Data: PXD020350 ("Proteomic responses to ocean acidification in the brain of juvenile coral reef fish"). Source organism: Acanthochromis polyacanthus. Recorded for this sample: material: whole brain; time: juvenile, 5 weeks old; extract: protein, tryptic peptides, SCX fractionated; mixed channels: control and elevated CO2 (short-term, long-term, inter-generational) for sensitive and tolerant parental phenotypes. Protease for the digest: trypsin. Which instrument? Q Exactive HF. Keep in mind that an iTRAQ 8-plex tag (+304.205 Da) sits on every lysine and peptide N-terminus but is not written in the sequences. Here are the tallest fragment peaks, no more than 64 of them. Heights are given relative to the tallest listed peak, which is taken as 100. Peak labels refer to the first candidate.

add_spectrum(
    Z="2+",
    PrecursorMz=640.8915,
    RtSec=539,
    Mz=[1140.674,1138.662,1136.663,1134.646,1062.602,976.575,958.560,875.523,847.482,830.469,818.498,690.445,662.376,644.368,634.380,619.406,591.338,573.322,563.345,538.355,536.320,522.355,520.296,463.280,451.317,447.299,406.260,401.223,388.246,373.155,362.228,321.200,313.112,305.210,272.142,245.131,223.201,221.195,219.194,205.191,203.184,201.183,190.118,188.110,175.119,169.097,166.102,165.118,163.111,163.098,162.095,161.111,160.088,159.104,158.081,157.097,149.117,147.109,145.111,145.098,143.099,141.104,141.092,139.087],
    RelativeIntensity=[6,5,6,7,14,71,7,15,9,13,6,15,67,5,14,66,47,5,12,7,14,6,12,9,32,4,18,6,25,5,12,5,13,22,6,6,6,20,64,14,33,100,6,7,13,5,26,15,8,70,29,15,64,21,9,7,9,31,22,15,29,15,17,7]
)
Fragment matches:
- y1, 451.317
- y2, 522.355
- y3, 619.406
- y4, 690.445
- y6, 818.498
- y7, 875.523
- b1, 406.260
- b2, 463.280
- b3, 520.296
- b4, 591.338
- b5, 662.376
- b7, 830.469
- b4-18, 573.322
- b5-18, 644.368
- a4, 563.345
- a5, 634.380
- tag ion, 305.210
Peptide call: TGGAAPAK
Match confidence: 0.99
Also possible: nothing close
PTMs: only the fixed ones; Elemental formula: C42[13C]14H97N15[15N]2O16; Monoisotopic mass: 1279.7710 Da; Precursor error: -2.0 ppm; Matched intensity: 29%; Bond coverage: 7 of 7; Order taken from the database: none